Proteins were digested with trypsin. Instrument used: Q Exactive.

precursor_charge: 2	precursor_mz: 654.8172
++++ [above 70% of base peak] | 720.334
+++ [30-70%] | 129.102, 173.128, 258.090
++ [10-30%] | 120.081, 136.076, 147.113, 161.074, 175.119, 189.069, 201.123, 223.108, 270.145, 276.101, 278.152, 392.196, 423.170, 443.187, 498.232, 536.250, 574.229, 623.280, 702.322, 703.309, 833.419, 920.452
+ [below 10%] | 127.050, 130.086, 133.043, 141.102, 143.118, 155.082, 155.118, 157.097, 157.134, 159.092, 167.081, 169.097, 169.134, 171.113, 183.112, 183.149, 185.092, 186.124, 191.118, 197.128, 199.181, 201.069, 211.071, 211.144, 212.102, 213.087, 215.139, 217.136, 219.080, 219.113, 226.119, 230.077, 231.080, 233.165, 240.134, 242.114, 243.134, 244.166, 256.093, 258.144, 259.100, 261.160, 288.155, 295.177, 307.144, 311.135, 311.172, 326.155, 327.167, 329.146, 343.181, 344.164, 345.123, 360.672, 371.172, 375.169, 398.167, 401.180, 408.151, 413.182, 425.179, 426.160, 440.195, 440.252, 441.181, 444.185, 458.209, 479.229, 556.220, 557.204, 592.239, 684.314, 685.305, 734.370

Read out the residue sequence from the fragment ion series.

The precursor's neutral mass is 1307.620 Da, given m/z 654.8172 and charge 2+.

The y ions, taken from the C-terminus, build up from water plus a proton (19.018):
y1 147.113: +128.095 = K
y2 278.152: +131.039 = M
y3 392.196: +114.044 = N
y4 479.229: +87.033 = S
y5 536.250: +57.021 = G
y6 623.280: +87.030 = S
y7 720.334: +97.054 = P
y8 833.419: +113.085 = L/I
y9 920.452: +87.033 = S
Interval from the last y ion to the full peptide (MH+): 388.18 = a gap of unknown composition

The b-ion series, read from the N-terminus, with a start of 1.007 (one proton):
b2 189.069: +188.062 = a gap consistent with G + M, or S + T
b3 276.101: +87.032 = S

Given the precursor mass, the b ion at 276.101 and the y ion at 920.452 break bonds that are 113.08 apart: L/I

That gives <188.062>SLSLPSGSNMK; these steps do not settle the rest. L = Leu or Ile.

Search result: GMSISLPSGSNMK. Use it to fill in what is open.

188.062: GM, 188.062 by calculation
Its calculated mass is 1307.621 Da, and the precursor gives 1307.620.

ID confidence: very high
Peak annotations:
129.102 → y1-H2O
130.086 → y1-NH3
147.113 → y1
157.097 → int. PS-CO
161.074 → a2
167.081 → int. PS-H2O
173.128 → int. SI-CO
183.112 → int. SI-H2O
183.149 → int. LP-CO
185.092 → int. PS
189.069 → b2
201.069 → int. MS-H2O
201.123 → int. SI
211.144 → int. LP
219.080 → int. MS
242.114 → int. PSG
258.090 → b3-H2O
270.145 → int. SIS-H2O
276.101 → b3
278.152 → y2
288.155 → int. SIS
329.146 → int. PSGS
360.672 → y7^2+
371.172 → b4-H2O
375.169 → y3-NH3
392.196 → y3
443.187 → int. PSGSN
458.209 → b5-H2O
479.229 → y4
536.250 → y5
574.229 → int. PSGSNM
623.280 → y6
702.322 → y7-H2O
703.309 → y7-NH3
720.334 → y7
833.419 → y8
920.452 → y9